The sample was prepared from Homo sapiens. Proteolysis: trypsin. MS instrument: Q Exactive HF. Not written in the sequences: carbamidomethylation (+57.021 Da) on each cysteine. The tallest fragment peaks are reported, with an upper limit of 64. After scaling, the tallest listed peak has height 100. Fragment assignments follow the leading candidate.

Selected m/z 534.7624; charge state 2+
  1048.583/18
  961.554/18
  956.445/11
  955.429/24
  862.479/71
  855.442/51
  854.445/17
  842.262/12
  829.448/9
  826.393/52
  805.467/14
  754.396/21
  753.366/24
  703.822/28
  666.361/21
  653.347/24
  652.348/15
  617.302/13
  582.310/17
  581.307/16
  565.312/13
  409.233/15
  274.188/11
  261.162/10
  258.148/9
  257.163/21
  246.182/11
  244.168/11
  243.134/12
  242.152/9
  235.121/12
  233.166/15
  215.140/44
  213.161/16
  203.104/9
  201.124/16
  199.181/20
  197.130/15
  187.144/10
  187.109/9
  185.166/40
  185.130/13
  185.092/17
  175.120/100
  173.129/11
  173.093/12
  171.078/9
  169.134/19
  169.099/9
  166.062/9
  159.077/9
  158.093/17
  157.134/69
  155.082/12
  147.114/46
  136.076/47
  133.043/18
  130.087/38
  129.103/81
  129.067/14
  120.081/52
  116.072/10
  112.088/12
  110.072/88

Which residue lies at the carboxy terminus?
Arginine, R.

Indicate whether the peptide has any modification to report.
No.

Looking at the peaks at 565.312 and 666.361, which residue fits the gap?
The spacing comes out at 101.049. That corresponds to threonine (T), residue mass 101.048.

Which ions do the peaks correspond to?
112.088,immonium R-NH3
133.043,immonium C(cam)
136.076,immonium Y
158.093,y1-NH3
175.120,y1
215.140,a2
243.134,b2
565.312,y4
666.361,y5
826.393,y6
955.429,y7

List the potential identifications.
LECTNLYR
Confidence: 0.99

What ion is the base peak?
Ion y1 is the peak at m/z 175.120: the last residue (R), charge 1+.

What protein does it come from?
Microtubule-actin cross-linking factor 1, isoforms 1/2/3/4/5 (MACF1, Q9UPN3), residues 521 to 528.

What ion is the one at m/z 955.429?
It is y7 at m/z 955.429: the last 7 residues (ECTNLYR), charge 1+.